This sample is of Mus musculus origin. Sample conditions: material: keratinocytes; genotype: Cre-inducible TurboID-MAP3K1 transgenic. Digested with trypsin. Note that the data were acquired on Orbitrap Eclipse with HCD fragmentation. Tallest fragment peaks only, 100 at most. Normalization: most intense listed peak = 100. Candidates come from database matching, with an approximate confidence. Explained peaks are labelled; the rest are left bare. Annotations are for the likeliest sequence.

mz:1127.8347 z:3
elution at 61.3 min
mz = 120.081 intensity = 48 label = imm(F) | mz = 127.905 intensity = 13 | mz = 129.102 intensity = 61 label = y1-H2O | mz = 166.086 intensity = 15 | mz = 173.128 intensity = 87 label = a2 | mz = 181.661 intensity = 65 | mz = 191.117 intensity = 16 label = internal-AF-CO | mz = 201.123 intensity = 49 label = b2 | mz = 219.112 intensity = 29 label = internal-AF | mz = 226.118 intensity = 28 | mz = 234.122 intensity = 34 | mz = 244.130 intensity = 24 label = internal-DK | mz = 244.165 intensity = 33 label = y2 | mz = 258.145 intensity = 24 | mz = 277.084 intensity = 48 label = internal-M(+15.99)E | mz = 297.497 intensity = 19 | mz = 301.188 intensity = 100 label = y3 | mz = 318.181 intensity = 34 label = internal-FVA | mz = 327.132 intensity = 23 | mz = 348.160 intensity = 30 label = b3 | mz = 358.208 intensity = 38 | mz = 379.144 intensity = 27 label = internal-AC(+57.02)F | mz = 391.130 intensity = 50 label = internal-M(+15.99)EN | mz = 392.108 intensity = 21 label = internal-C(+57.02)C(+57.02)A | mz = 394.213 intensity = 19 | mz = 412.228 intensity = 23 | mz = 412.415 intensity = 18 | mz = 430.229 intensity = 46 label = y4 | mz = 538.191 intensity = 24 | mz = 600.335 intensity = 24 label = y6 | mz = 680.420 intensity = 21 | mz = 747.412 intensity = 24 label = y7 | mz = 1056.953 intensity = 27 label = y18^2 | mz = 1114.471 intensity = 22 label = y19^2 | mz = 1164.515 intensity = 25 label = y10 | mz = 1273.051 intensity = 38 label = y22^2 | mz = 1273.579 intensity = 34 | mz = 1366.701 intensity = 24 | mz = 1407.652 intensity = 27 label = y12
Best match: TVM(+15.99)ENFVAFVDKC(+57.02)C(+57.02)AADDKE(+57.02)AC(+57.02)FAVEGPK (confidence 25%); else TVM(+15.99)ENFVAFVDKC(+57.02)C(+57.02)AADD(+57.02)KEAC(+57.02)FAVEGPK (confidence 10%)